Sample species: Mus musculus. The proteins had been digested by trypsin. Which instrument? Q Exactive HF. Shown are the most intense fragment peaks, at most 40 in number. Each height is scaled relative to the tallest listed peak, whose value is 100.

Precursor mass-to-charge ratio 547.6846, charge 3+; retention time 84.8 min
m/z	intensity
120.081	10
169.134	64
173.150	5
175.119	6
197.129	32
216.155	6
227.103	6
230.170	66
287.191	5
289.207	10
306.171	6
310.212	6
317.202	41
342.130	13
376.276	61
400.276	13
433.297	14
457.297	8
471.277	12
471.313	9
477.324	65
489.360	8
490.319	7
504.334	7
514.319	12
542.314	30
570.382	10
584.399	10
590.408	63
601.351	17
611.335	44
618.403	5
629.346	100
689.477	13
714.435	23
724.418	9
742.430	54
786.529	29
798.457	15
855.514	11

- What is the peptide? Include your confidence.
  (tmt)-SPGASLLPVLTK(tmt)
Confidence in the match: 0.99

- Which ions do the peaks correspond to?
  169.134 [internal PV-CO], 197.129 [internal PV], 230.170 [tag ion], 287.191 [y(3)-NH3^2], 289.207 [a(1)], 310.212 [internal LPV], 317.202 [b(1)], 376.276 [y(1)], 471.277 [b(3)], 477.324 [y(2)], 514.319 [a(4)], 542.314 [b(4)], 590.408 [y(3)], 601.351 [a(5)], 611.335 [b(5)-H2O], 629.346 [b(5)], 689.477 [y(4)], 714.435 [a(6)], 724.418 [b(6)-H2O], 742.430 [b(6)], 786.529 [y(5)], 855.514 [b(7)]

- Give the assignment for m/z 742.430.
  You are looking at b(6) at m/z 742.430, which corresponds to the first 6 residues (SPGASL), charge 1+.

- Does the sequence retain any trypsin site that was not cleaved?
  No.